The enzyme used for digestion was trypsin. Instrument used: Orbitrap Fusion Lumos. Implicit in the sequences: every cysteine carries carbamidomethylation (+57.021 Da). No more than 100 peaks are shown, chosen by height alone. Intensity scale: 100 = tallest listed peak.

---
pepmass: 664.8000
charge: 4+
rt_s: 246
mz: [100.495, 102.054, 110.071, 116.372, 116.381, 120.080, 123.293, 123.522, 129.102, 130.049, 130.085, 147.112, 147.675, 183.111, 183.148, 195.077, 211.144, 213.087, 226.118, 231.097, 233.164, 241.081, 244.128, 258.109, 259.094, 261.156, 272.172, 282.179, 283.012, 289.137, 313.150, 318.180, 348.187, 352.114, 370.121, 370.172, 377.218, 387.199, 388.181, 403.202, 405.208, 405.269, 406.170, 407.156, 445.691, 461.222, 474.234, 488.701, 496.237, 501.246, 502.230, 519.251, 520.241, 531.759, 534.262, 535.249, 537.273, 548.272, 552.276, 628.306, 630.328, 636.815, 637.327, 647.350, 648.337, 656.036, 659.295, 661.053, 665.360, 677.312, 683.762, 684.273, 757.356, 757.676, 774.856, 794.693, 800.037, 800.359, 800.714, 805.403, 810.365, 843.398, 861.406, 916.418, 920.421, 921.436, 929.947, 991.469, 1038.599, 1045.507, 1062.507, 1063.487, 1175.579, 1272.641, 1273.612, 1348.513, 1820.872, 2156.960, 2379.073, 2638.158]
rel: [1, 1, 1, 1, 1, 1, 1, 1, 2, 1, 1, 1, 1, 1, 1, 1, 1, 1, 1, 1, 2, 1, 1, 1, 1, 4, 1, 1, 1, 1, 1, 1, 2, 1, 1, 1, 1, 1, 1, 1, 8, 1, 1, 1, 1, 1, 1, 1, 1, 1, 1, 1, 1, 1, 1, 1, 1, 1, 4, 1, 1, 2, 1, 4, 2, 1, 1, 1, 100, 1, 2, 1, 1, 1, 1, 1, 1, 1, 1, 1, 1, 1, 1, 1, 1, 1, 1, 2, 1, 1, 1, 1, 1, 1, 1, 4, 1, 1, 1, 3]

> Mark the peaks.
y1-H2O (129.102), y9 (991.469), y12^2+ (636.815), b12-H2O^2+ (683.762), y5 (548.272), y6 (677.312), y10 (1062.507), y8 (920.421), b2-H2O (241.081), a2 (231.097), y7 (805.403), y1 (147.112), a1 (102.054), y10^2+ (531.759), b2 (259.094), y7^2+ (403.202), y12 (1272.641), Imm-H (110.071), y17^2+ (861.406), y22^3+ (800.037), y6-H2O (659.295), y12-NH3^2+ (628.306), y9^2+ (496.237), b3-H2O (370.121), y18-NH3^2+ (921.436), y1-NH3 (130.085), int. PLA (282.179), y11 (1175.579), y18^2+ (929.947), int. AAD (258.109)

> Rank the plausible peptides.
EEELCHHSSSSTPLAADKESQGEK - 99%

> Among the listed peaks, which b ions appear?
b2.

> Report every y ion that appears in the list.
y1, y5, y6, y7, y8, y9, y10, y11, y12, y17, y18 and y22.